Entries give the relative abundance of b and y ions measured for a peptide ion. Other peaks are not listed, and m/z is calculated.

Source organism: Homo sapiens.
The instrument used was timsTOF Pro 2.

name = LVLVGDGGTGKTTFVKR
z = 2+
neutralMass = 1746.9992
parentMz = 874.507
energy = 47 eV
1. 326.244 [100%] b(3)
2. 597.361 [66%] b(6)
3. 711.404 [89%] b(8)
4. 812.451 [68%] b(9)
5. 879.541 [67%] y(7)
6. 936.562 [75%] y(8)
7. 1037.610 [81%] y(9)
8. 1151.653 [24%] y(11)
9. 1266.680 [58%] y(12)
10. 1323.702 [72%] y(13)
11. 1422.770 [33%] y(14)

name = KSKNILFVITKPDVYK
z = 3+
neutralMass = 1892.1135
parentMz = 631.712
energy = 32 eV
1. 571.356 [36%] b(5)
2. 621.324 [47%] y(5)
3. 684.440 [16%] b(6)
4. 685.432 [43%] b(12)²⁺
5. 718.432 [26%] y(12)²⁺
6. 742.945 [46%] b(13)²⁺
7. 749.419 [69%] y(6)
8. 831.509 [38%] b(7)
9. 850.467 [45%] y(7)
10. 883.017 [27%] y(15)²⁺
11. 930.577 [100%] b(8)
12. 963.551 [42%] y(8)
13. 1043.661 [35%] b(9)
14. 1062.619 [25%] y(9)
15. 1209.688 [33%] y(10)

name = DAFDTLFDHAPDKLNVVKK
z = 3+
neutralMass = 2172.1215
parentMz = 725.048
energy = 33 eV
1. 682.388 [62%] y(12)²⁺
2. 755.922 [91%] y(13)²⁺
3. 812.464 [87%] y(14)²⁺
4. 828.567 [46%] y(7)
5. 920.502 [100%] y(16)²⁺
6. 994.036 [56%] y(17)²⁺
7. 1040.646 [46%] y(9)
8. 1133.490 [83%] b(10)